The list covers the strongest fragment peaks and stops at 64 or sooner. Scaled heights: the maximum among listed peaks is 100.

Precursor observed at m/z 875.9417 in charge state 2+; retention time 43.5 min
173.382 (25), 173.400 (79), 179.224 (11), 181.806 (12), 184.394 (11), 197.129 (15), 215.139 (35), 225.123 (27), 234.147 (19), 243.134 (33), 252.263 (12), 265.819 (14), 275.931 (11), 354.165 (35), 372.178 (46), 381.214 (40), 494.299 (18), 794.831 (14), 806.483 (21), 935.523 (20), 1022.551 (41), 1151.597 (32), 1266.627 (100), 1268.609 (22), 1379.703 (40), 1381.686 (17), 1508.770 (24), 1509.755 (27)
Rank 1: ELEIDESELQAIFSK
ID confidence: firm
Other possibilities: none
PTMs: none
Elemental formula: C77H123N17O29
Precursor mass error: +0.9 ppm
Intensity explained: 66%
Backbone bonds with an ion: 10 of 14
Source protein: RNA polymerase sigma-D factor (sigD, A0A0D8FVY2)
Protein positions: 133-147
Species: Ferrimicrobium acidiphilum
Termini: one end was not made by the enzyme
Order not shown by the fragments: E1-L2, L9-A11, S14-K15
Peak assignments: 1266.627 y11, 372.178 b3, 1022.551 y9, 381.214 y3, 1379.703 y12, 354.165 b3-H2O, 215.139 a2, 243.134 b2, 1151.597 y10, 225.123 b2-H2O, 1508.770 y13, 806.483 y7, 935.523 y8, 234.147 y2, 494.299 y4

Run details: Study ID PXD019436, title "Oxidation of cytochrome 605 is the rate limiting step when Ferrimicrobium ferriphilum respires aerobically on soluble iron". Species sampled: Ferrimicrobium acidiphilum DSM 19497. The sample: run type: fraction series; strain: DSM 19497; material: cells; fraction: basic reverse phase fraction 08. The sample was digested using trypsin. Peptides were fragmented with HCD and the spectra were recorded on Orbitrap Fusion.